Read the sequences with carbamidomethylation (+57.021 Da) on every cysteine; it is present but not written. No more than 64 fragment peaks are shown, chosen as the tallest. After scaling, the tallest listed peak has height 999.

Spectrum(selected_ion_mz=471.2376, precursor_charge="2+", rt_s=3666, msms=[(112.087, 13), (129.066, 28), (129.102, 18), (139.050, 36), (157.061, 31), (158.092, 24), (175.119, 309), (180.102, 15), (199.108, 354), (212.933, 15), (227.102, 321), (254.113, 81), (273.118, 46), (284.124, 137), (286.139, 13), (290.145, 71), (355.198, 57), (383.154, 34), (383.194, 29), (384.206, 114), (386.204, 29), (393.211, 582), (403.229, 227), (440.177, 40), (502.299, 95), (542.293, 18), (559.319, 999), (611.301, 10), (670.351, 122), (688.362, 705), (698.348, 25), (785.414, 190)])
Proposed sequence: (fo)-GAPEGVIDR
Match confidence: 0.90
Could also be: none in contention
PTMs: formylation on the N-terminus
Monoisotopic mass: 940.4614 Da
Share of listed intensity explained: 97%
Peak labels:
112.09	immonium R-NH3
129.07	a2
139.05	b2-H2O
157.06	b2
158.09	y1-NH3
175.12	y1
199.11	int(PE-CO)
227.10	int(PE)
254.11	b3
273.12	y2-NH3
284.12	int(PEG)
286.14	int(EGV)
290.15	y2
383.15	b4
383.19	int(PEGV)
384.21	y7-H2O++
386.20	y3-NH3
393.21	y7++
403.23	y3
440.18	b5
502.30	y4
542.29	y5-NH3
559.32	y5
611.30	int(PEGVID)
670.35	y6-H2O
688.36	y6
785.41	y7

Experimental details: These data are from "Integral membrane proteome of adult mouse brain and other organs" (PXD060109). The analysed material came from Mus musculus. enzyme=trypsin.